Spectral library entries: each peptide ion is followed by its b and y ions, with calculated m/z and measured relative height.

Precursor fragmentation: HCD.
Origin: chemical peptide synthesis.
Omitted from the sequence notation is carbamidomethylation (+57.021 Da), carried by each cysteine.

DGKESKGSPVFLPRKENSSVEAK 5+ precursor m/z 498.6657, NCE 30
peak_mz: 147.113 | int: 318 | ann: y1
peak_mz: 173.056 | int: 45 | ann: b2
peak_mz: 218.150 | int: 772 | ann: y2
peak_mz: 301.151 | int: 61 | ann: b3
peak_mz: 323.164 | int: 30 | ann: b6(2+)
peak_mz: 347.193 | int: 212 | ann: y3
peak_mz: 395.190 | int: 197 | ann: b8(2+)
peak_mz: 415.558 | int: 106 | ann: y11(3+)
peak_mz: 415.887 | int: 45 | ann: b12(3+)
peak_mz: 430.193 | int: 182 | ann: b4
peak_mz: 443.717 | int: 121 | ann: b9(2+)
peak_mz: 446.261 | int: 288 | ann: y4
peak_mz: 493.251 | int: 394 | ann: b10(2+)
peak_mz: 496.256 | int: 91 | ann: y9(2+)
peak_mz: 502.275 | int: 106 | ann: y13(3+)
peak_mz: 517.225 | int: 91 | ann: b5
peak_mz: 533.293 | int: 257 | ann: y5
peak_mz: 566.785 | int: 394 | ann: b11(2+)
peak_mz: 567.649 | int: 833 | ann: y15(3+)
peak_mz: 574.307 | int: 45 | ann: y10(2+)
peak_mz: 585.984 | int: 76 | ann: b16(3+)
peak_mz: 596.660 | int: 76 | ann: y16(3+)
peak_mz: 615.667 | int: 151 | ann: y17(3+)
peak_mz: 620.325 | int: 106 | ann: y6
peak_mz: 622.833 | int: 999 | ann: y11(2+)
peak_mz: 623.327 | int: 666 | ann: b12(2+)
peak_mz: 623.999 | int: 61 | ann: b17(3+)
peak_mz: 645.320 | int: 61 | ann: b6
peak_mz: 653.009 | int: 61 | ann: b18(3+)
peak_mz: 679.375 | int: 242 | ann: y12(2+)
peak_mz: 682.020 | int: 121 | ann: b19(3+)
peak_mz: 730.390 | int: 61 | ann: y20(3+)
peak_mz: 752.910 | int: 636 | ann: y13(2+)
peak_mz: 789.374 | int: 76 | ann: b8
peak_mz: 802.444 | int: 136 | ann: y14(2+)
peak_mz: 850.970 | int: 91 | ann: y15(2+)
peak_mz: 985.495 | int: 45 | ann: b10

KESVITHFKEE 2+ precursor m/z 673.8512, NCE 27
peak_mz: 258.145 | int: 130 | ann: b2
peak_mz: 277.103 | int: 150 | ann: y2
peak_mz: 345.177 | int: 70 | ann: b3
peak_mz: 398.222 | int: 80 | ann: b7(2+)
peak_mz: 405.198 | int: 420 | ann: y3
peak_mz: 444.245 | int: 160 | ann: b4
peak_mz: 471.756 | int: 50 | ann: b8(2+)
peak_mz: 535.803 | int: 709 | ann: b9(2+)
peak_mz: 545.282 | int: 140 | ann: y9(2+)
peak_mz: 552.266 | int: 290 | ann: y4
peak_mz: 557.329 | int: 210 | ann: b5
peak_mz: 600.325 | int: 999 | ann: b10(2+)
peak_mz: 609.804 | int: 250 | ann: y10(2+)
peak_mz: 658.377 | int: 140 | ann: b6
peak_mz: 689.325 | int: 340 | ann: y5
peak_mz: 790.373 | int: 500 | ann: y6
peak_mz: 795.436 | int: 250 | ann: b7
peak_mz: 903.457 | int: 300 | ann: y7
peak_mz: 942.504 | int: 500 | ann: b8
peak_mz: 1002.525 | int: 120 | ann: y8
peak_mz: 1070.599 | int: 230 | ann: b9
peak_mz: 1089.557 | int: 699 | ann: y9
peak_mz: 1218.600 | int: 430 | ann: y10

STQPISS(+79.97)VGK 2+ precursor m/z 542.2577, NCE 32
peak_mz: 147.113 | int: 100 | ann: y1
peak_mz: 189.087 | int: 170 | ann: b2
peak_mz: 204.134 | int: 90 | ann: y2
peak_mz: 303.203 | int: 70 | ann: y3
peak_mz: 317.146 | int: 50 | ann: b3
peak_mz: 384.189 | int: 90 | ann: y7(2+)
peak_mz: 414.198 | int: 10 | ann: b4
peak_mz: 470.201 | int: 60 | ann: y4
peak_mz: 557.233 | int: 120 | ann: y5
peak_mz: 767.370 | int: 999 | ann: y7

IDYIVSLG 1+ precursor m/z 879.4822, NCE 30
peak_mz: 229.118 | int: 85 | ann: b2
peak_mz: 276.155 | int: 319 | ann: y3
peak_mz: 375.224 | int: 574 | ann: y4
peak_mz: 392.182 | int: 999 | ann: b3
peak_mz: 488.308 | int: 255 | ann: y5
peak_mz: 505.266 | int: 638 | ann: b4
peak_mz: 604.334 | int: 340 | ann: b5

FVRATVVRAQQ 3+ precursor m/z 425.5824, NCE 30
peak_mz: 147.076 | int: 999 | ann: y1
peak_mz: 247.144 | int: 50 | ann: b2
peak_mz: 288.169 | int: 70 | ann: b5(2+)
peak_mz: 403.245 | int: 60 | ann: b3
peak_mz: 465.288 | int: 320 | ann: b8(2+)
peak_mz: 474.282 | int: 310 | ann: b4
peak_mz: 500.806 | int: 140 | ann: b9(2+)
peak_mz: 502.273 | int: 190 | ann: y4
peak_mz: 514.802 | int: 330 | ann: y9(2+)
peak_mz: 564.336 | int: 350 | ann: y10(2+)
peak_mz: 564.835 | int: 869 | ann: b10(2+)
peak_mz: 575.330 | int: 849 | ann: b5
peak_mz: 601.342 | int: 390 | ann: y5
peak_mz: 674.398 | int: 240 | ann: b6
peak_mz: 700.410 | int: 50 | ann: y6

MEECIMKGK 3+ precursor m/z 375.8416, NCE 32
peak_mz: 147.113 | int: 300 | ann: y1
peak_mz: 204.134 | int: 999 | ann: y2
peak_mz: 232.138 | int: 30 | ann: y4(2+)
peak_mz: 261.090 | int: 170 | ann: b2
peak_mz: 288.681 | int: 10 | ann: y5(2+)
peak_mz: 332.229 | int: 709 | ann: y3
peak_mz: 368.696 | int: 180 | ann: y6(2+)
peak_mz: 390.133 | int: 90 | ann: b3
peak_mz: 433.217 | int: 20 | ann: y7(2+)
peak_mz: 463.270 | int: 999 | ann: y4
peak_mz: 497.738 | int: 20 | ann: y8(2+)
peak_mz: 550.164 | int: 20 | ann: b4
peak_mz: 576.354 | int: 400 | ann: y5
peak_mz: 736.384 | int: 280 | ann: y6
peak_mz: 865.427 | int: 40 | ann: y7